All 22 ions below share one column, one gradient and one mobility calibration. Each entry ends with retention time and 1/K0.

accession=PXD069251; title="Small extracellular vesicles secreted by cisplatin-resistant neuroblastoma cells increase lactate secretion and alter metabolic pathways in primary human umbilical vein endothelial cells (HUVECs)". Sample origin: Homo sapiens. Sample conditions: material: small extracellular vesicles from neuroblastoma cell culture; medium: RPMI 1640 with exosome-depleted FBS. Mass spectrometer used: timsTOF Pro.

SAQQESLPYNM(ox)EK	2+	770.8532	16.2	0.996
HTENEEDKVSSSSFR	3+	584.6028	10.7	0.871
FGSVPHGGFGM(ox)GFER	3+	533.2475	25.6	0.786
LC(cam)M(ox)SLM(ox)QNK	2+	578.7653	11.5	0.882
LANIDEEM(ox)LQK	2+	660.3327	21.0	0.950
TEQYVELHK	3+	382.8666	13.2	0.700
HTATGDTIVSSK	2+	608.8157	9.6	0.921
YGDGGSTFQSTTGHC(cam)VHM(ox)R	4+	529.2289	11.6	0.814
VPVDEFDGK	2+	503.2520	19.3	0.826
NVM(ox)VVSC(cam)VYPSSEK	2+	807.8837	24.4	1.022
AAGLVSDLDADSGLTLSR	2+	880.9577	40.3	1.084
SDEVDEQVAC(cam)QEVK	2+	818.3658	19.0	1.010
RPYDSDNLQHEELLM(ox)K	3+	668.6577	19.9	0.908
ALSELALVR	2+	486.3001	32.0	0.828
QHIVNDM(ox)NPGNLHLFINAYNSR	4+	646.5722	32.5	0.885
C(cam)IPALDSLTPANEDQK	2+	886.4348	34.3	1.059
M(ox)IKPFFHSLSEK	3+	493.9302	21.5	0.817
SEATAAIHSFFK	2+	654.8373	30.4	0.983
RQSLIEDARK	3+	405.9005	9.6	0.728
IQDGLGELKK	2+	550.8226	15.7	0.895
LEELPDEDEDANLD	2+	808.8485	33.5	1.033
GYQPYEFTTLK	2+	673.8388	32.1	0.946